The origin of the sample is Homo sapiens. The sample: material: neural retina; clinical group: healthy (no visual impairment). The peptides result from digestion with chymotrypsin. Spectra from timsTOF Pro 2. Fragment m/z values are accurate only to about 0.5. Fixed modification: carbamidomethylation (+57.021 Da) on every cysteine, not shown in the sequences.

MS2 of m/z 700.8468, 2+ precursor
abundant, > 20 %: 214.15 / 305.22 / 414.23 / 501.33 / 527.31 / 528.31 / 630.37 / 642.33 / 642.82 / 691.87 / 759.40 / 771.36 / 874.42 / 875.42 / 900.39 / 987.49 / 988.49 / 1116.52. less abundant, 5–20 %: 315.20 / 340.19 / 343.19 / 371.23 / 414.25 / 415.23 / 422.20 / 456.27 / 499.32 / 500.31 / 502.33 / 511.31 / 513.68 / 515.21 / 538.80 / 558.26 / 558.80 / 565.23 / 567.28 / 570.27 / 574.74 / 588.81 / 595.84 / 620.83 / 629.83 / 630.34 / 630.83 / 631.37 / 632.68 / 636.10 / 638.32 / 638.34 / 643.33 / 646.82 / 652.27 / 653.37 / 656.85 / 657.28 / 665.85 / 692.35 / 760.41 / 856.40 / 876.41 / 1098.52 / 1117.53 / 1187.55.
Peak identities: 305.22 y3, 501.33 y5, 630.37 y6, 759.40 y7, 874.42 y8, 987.49 y9, 1116.52 y10, 558.80 y10++, 1187.55 y11, 629.83 y12++, 214.15 b3, 414.23 b5, 527.31 b6, 642.33 b7, 771.36 b8, 900.39 b9, 371.23 y7-H2O++, 856.40 y8-H2O, 1098.52 y10-H2O, 620.83 y12-H2O++, 499.32 a6, 691.87 p-H2O++, 502.33 y5 13C, 760.41 y7 13C, 875.42 y8 13C, 988.49 y9 13C, 1117.53 y10 13C
Ranked matches:
1) AAAAEIDEEPVSKA, 0.99
PTMs: none
Elemental formula: C59H97N15O24
Matched intensity: 69%
Bonds covered: 9 of 13
Protein: Nascent polypeptide-associated complex subunit alpha (NACA, Q13765)
Position in protein: 54-67
Taxon: Homo sapiens
Neutral mass: 1399.679 Da
Termini: one end was not made by the enzyme